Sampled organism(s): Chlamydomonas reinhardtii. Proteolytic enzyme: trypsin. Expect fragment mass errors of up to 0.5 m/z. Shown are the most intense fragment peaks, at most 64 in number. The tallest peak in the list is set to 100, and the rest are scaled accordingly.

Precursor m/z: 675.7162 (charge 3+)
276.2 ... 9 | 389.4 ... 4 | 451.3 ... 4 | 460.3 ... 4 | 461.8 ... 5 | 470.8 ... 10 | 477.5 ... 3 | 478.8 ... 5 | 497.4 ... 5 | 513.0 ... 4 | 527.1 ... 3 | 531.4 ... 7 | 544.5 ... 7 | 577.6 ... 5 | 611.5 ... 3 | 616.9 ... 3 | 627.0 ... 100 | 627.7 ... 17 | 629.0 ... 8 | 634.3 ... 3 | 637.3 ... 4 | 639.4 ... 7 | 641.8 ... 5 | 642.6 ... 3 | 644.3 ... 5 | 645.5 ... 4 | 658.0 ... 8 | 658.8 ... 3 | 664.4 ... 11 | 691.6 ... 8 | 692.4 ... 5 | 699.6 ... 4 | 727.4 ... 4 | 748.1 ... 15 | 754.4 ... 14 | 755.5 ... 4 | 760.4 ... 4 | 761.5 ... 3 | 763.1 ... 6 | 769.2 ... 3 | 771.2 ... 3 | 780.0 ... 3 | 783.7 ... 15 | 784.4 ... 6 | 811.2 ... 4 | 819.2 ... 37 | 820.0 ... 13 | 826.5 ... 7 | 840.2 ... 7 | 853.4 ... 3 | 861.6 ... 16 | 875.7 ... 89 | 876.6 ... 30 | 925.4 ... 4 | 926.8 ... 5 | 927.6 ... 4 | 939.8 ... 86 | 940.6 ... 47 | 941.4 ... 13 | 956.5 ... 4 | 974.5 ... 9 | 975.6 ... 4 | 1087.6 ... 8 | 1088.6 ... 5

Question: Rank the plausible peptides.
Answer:
1. LKALDVEALAEEVLAALKE - 0.99

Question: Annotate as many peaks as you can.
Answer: 276.2 [y2]; 389.4 [y3]; 460.3 [y4]; 477.5 [b9^2]; 531.4 [y5]; 627.0 [b18^3]; 629.0 [y12^2]; 641.8 [b12^2]; 644.3 [y6]; 691.6 [b13^2]; 748.1 [b14^2]; 783.7 [b15^2]; 819.2 [b16^2]; 875.7 [b17^2]; 939.8 [b18^2]

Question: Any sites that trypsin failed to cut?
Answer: 2, C-terminal to K2 and K18.

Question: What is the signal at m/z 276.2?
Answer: At m/z 276.2: y2, corresponding to the last 2 residues (KE), charge 1+.

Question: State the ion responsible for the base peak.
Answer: Assignment for m/z 627.0: b18^3, i.e. the first 18 residues (LKALDVEALAEEVLAALK), charge 3+.

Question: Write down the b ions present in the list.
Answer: b9, b12, b13, b14, b15, b16, b17 and b18.